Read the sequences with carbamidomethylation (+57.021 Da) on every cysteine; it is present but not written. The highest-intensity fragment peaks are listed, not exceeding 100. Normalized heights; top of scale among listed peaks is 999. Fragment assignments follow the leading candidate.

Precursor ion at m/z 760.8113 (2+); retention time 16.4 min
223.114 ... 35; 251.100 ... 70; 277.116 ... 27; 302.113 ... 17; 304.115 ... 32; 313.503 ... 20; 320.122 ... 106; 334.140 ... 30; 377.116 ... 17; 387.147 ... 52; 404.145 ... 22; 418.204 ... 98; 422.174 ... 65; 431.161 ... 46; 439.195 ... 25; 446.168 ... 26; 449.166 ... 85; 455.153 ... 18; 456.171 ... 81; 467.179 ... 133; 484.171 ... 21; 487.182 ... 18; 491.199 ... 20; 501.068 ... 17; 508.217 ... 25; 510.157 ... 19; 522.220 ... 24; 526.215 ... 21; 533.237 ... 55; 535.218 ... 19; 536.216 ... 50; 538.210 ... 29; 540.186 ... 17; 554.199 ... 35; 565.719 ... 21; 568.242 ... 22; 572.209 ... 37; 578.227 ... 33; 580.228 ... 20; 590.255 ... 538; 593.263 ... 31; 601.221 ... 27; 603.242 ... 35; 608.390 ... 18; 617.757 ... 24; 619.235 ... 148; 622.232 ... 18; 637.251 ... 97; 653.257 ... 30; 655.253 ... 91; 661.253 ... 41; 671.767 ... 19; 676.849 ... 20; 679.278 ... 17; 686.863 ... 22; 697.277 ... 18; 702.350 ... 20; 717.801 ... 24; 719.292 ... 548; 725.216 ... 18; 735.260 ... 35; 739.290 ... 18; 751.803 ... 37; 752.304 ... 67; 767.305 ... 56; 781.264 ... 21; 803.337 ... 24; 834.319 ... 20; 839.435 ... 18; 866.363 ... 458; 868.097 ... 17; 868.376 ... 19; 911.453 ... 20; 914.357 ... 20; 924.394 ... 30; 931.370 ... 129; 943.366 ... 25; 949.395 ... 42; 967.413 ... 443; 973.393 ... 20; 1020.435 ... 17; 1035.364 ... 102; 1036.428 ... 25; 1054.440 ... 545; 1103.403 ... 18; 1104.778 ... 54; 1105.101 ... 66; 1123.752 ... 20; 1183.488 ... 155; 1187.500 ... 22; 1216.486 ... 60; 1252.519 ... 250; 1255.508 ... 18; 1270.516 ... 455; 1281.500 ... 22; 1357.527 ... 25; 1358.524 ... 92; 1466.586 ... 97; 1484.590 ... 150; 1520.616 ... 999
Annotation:
251.100: b2
277.116: FE internal
304.115: SSE internal
320.122: b3-H2O
334.140: FEG internal
418.204: y3
449.166: b4-H2O
467.179: b4
526.215: a5
533.237: y4
554.199: b5
590.255: y5
637.251: b6-H2O
655.253: b6
679.278: y12++
719.292: y6
751.803: precursor-H2O++
752.304: precursor-NH3++
866.363: y7
931.370: b8
949.395: y8-H2O
967.413: y8
1036.428: y9-H2O
1054.440: y9
1103.403: b10
1183.488: y10
1252.519: y11-H2O
1270.516: y11
1357.527: y12
1520.616: precursor
Proposed peptide: YSSESTFEGDNER
Posterior probability: 0.99
Modified residues: none; Mass error: +1.2 ppm; Share of listed intensity explained: 70%; Backbone bonds with an ion: 10 of 12; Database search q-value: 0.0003; Observed mass: 1519.608 Da; Specificity: one end was not made by the enzyme; Order not fixed by the main ion series: N11-R13

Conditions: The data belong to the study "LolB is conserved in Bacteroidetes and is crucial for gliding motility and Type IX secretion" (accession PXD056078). Sample from Flavobacterium johnsoniae. The proteins underwent trypsin digestion. Instrument for these spectra: timsTOF Pro.